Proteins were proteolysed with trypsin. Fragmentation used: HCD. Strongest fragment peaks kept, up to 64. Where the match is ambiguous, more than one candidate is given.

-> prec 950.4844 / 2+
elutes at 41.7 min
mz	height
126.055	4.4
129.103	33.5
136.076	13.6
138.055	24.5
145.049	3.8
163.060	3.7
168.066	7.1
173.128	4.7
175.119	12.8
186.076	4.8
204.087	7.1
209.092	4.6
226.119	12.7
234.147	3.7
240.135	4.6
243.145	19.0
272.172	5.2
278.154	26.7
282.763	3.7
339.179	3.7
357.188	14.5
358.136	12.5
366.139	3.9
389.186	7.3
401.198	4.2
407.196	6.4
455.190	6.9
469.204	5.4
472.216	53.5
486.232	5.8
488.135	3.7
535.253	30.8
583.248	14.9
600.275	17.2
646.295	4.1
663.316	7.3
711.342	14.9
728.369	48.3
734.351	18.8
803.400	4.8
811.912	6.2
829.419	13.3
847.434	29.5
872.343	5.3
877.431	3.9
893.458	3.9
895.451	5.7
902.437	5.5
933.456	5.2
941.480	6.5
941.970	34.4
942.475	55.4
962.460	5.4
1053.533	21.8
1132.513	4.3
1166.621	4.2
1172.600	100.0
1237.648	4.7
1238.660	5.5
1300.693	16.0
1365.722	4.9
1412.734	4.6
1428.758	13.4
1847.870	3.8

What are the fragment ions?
{"y2": 278.154, "y3": 407.196, "y5": 535.253, "y6": 663.316, "y7": 734.351, "y8": 847.434, "y9": 962.460, "y11": 1172.600, "y12": 1300.693, "y13": 1428.758, "y15^2+": 829.419, "y16^2+": 893.458, "b2": 243.145, "b3": 357.188, "b4": 472.216, "b5": 600.275, "b6": 728.369, "b9": 1053.533, "b10": 1166.621, "b11": 1237.648, "b12": 1365.722, "b15^2+": 811.912, "b16^2+": 877.431, "y1-H2O": 129.103, "y3-H2O": 389.186, "b2-NH3": 226.119, "b3-H2O": 339.179, "b4-NH3": 455.190, "b5-NH3": 583.248, "b6-NH3": 711.342, "b15-NH3^2+": 803.400, "precursor-H2O^2+": 941.480, "precursor-NH3^2+": 941.970, "int NDQ": 358.136, "int KNDQ": 486.232, "precursor-NH3^2+ isotope": 942.475, "b11 isotope": 1238.660}

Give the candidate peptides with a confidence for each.
1. NKNDQKPLDLAQGAEMK - 99%

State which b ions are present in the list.
b2, b3, b4, b5, b6, b9, b10, b11, b12, b15 and b16.

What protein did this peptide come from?
Oxysterol-binding protein-related protein 1 (OSBPL1A, Q9BXW6), residues 206 to 222.

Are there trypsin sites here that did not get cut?
n = 1; after K2.